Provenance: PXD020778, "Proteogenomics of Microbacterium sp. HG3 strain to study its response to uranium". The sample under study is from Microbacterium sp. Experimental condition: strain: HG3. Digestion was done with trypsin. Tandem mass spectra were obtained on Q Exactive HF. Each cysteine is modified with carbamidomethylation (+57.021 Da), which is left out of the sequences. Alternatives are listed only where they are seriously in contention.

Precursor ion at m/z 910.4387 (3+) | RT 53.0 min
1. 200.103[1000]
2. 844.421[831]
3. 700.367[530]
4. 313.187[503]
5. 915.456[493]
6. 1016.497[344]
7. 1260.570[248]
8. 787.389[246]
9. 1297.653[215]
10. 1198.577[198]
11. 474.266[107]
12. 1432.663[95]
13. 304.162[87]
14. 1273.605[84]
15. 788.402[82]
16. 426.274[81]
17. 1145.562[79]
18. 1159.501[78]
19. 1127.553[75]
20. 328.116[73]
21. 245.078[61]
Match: AQLLGYDSHAAAVTADETAGSPEAVER - confident
Modified residues: none; Molecular formula: C115H181N33O44; Explained intensity: 94%; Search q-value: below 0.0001; Order taken from the database: A1-Q2, G5-A11, T14-A15, P22-E23, A24-V25, E26-R27
Identified fragments: y(2) +ER (304.162), y(4) +AV (474.266), y(6) +PE (700.367), y(7) +S (787.389), y(8) +G (844.421), y(9) +A (915.456), y(10) +T (1016.497), y(11) +E (1145.562), y(12) +D (1260.570), y(14) +TA (1432.663), b(2) +AQ (200.103), b(3) +L (313.187), b(4) +L (426.274), b(11) (1127.553), b(12) +A (1198.577), b(13) +V (1297.653), int DE (245.078)